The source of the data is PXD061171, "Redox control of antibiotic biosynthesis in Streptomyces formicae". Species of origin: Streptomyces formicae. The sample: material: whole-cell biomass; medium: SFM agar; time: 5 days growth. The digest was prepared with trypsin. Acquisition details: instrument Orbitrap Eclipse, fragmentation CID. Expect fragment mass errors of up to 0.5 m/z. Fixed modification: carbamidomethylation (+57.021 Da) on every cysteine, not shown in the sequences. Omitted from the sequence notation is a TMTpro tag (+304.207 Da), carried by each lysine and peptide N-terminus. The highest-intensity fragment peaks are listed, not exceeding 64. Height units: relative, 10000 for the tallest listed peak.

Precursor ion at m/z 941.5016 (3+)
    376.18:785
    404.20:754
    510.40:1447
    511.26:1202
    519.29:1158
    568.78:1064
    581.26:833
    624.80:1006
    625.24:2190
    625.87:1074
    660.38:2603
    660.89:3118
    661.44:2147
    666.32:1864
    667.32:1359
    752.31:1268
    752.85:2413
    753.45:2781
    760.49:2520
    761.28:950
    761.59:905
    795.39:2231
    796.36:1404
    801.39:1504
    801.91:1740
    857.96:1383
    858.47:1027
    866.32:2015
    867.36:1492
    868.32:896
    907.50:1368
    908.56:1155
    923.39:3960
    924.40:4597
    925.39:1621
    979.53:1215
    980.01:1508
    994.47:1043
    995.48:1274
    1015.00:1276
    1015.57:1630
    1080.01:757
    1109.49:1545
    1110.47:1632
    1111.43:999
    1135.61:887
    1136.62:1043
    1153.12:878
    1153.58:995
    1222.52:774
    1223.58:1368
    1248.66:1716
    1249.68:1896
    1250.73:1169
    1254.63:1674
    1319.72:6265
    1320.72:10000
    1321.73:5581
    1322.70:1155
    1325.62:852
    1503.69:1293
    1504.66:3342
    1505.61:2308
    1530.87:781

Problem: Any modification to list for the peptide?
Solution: No, there is none to report.

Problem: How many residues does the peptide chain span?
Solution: A total of 25 residues.

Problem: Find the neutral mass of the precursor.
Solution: M = (m/z − 1.00728) × 3 = 2821.483 Da.

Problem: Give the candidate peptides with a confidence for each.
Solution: {"ALDGVFLDLAPIALDAGAEFDSAAR": 0.99}

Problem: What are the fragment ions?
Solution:
| m/z | ion |
|---|---|
| 404.20 | y4 |
| 519.29 | y5 +D |
| 666.32 | y6 +F |
| 795.39 | y7 +E |
| 866.32 | y8 +A |
| 923.39 | y9 +G |
| 994.47 | y10 +A |
| 1109.49 | y11 +D |
| 1222.52 | y12 +L |
| 1503.69 | y15 +PIA |
| 752.85 | y15^2 |
| 376.18 | b1 +A |
| 760.49 | b5 |
| 907.50 | b6 +F |
| 1135.61 | b8 +LD |
| 1248.66 | b9 +L |
| 1319.72 | b10 +A |
| 857.96 | b14^2 |
| 979.53 | b17^2 +DAG |
| 1153.12 | b20^2 +AEF |
| 796.36 | y7+i |

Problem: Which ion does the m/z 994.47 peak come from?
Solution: mz=994.47; ion=y10; description=the last 10 residues (AGAEFDSAAR), charge 1+